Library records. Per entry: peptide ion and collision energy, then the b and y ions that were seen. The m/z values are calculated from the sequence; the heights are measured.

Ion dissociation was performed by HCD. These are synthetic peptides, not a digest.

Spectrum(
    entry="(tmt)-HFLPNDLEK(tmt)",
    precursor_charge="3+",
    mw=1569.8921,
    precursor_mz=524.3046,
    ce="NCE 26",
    ions=[
    (257.65, 7, "b2++"),
    (309.70, 3, "y3++"),
    (314.19, 11, "b3++"),
    (362.72, 3, "b4++"),
    (367.23, 13, "b1"),
    (376.28, 40, "y1"),
    (419.74, 7, "b5++"),
    (472.77, 86, "y6++"),
    (477.26, 72, "b6++"),
    (505.32, 83, "y2"),
    (514.30, 39, "b2"),
    (529.31, 2, "y7++"),
    (533.80, 5, "b7++"),
    (598.32, 3, "b8++"),
    (618.40, 20, "y3"),
    (627.38, 100, "b3"),
    (733.43, 16, "y4"),
    (838.48, 2, "b5"),
    (847.47, 9, "y5"),
    (944.53, 7, "y6"),
    (953.50, 7, "b6")
]
)

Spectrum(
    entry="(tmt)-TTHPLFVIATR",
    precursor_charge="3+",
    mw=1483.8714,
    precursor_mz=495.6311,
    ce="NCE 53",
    ions=[
    (175.12, 61, "y1"),
    (276.17, 12, "y2"),
    (285.17, 12, "b3++"),
    (331.22, 100, "b1"),
    (333.69, 3, "b4++"),
    (347.20, 14, "y3"),
    (390.23, 2, "b5++"),
    (432.27, 81, "b2"),
    (460.29, 13, "y4"),
    (559.36, 9, "y5"),
    (569.32, 31, "b3"),
    (706.42, 9, "y6"),
    (819.51, 3, "y7")
]
)

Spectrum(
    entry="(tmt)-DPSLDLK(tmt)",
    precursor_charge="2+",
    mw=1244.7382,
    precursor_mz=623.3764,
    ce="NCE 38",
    ions=[
    (345.20, 100, "b1"),
    (376.28, 23, "y1"),
    (442.25, 2, "b2"),
    (451.28, 2, "y6++"),
    (489.36, 50, "y2"),
    (529.28, 6, "b3"),
    (604.39, 11, "y3"),
    (642.37, 4, "b4"),
    (717.47, 5, "y4"),
    (757.39, 25, "b5"),
    (804.50, 4, "y5"),
    (870.48, 3, "b6"),
    (901.56, 34, "y6")
]
)

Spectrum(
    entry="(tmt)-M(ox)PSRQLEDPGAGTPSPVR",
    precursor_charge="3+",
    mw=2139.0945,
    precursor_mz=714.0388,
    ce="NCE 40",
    ions=[
    (175.12, 18, "y1"),
    (359.20, 1, "b4++"),
    (371.24, 6, "y3"),
    (377.21, 4, "b1"),
    (458.27, 2, "y4"),
    (469.76, 1, "y10++"),
    (555.32, 15, "y5"),
    (561.29, 3, "b3"),
    (601.81, 7, "b8++"),
    (656.37, 2, "y6"),
    (713.39, 7, "y7"),
    (784.43, 4, "y8"),
    (790.41, 1, "y15++"),
    (793.40, 1, "b13++"),
    (841.45, 8, "y9"),
    (882.46, 8, "y17++"),
    (938.51, 100, "y10"),
    (983.50, 7, "b17++"),
    (1053.53, 4, "y11"),
    (1182.57, 2, "y12"),
    (1295.66, 1, "y13"),
    (1423.72, 1, "y14")
]
)

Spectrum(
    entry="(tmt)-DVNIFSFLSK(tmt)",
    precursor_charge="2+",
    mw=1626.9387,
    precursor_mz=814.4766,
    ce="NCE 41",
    ions=[
    (345.20, 88, "b1"),
    (376.28, 34, "y1"),
    (444.27, 31, "b2"),
    (463.31, 38, "y2"),
    (558.31, 100, "b3"),
    (576.39, 20, "y3"),
    (642.38, 1, "y9++"),
    (671.39, 39, "b4"),
    (723.46, 13, "y4"),
    (810.49, 22, "y5"),
    (818.46, 23, "b5"),
    (905.49, 20, "b6"),
    (957.56, 20, "y6"),
    (1052.56, 8, "b7"),
    (1070.64, 4, "y7"),
    (1165.65, 5, "b8"),
    (1184.69, 4, "y8"),
    (1252.68, 2, "b9"),
    (1283.76, 2, "y9")
]
)

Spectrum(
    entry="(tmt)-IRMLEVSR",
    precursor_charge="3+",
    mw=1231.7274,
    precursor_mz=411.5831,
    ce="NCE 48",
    ions=[
    (175.12, 100, "y1"),
    (250.18, 47, "b2++"),
    (262.15, 28, "y2"),
    (315.70, 8, "b3++"),
    (343.25, 51, "b1"),
    (361.22, 38, "y3"),
    (372.24, 7, "b4++"),
    (436.76, 14, "b5++"),
    (490.26, 28, "y4"),
    (499.36, 3, "b2"),
    (603.35, 17, "y5"),
    (734.39, 11, "y6")
]
)

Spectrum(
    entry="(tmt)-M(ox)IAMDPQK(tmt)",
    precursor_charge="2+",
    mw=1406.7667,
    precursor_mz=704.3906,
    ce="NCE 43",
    ions=[
    (376.28, 43, "y1"),
    (377.21, 13, "b1"),
    (490.29, 3, "b2"),
    (504.33, 9, "y2"),
    (561.33, 2, "b3"),
    (601.39, 100, "y3"),
    (716.41, 4, "y4"),
    (807.39, 2, "b5"),
    (847.45, 2, "y5"),
    (918.49, 3, "y6"),
    (1031.58, 2, "y7")
]
)

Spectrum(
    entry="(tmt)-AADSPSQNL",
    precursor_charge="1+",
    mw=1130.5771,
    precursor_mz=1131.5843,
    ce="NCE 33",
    ions=[
    (301.21, 15, "b1"),
    (372.24, 15, "b2"),
    (374.20, 1, "y3"),
    (487.27, 100, "b3"),
    (558.29, 14, "y5"),
    (574.30, 49, "b4"),
    (645.32, 4, "y6"),
    (671.36, 4, "b5"),
    (758.39, 12, "b6"),
    (886.45, 20, "b7"),
    (1000.49, 17, "b8")
]
)

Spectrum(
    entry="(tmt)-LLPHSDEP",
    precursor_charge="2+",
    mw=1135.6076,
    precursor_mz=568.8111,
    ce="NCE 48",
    ions=[
    (116.07, 10, "y1"),
    (343.25, 47, "b1"),
    (345.73, 5, "b4++"),
    (389.24, 3, "b5++"),
    (446.76, 3, "b6++"),
    (456.34, 100, "b2"),
    (553.39, 7, "b3")
]
)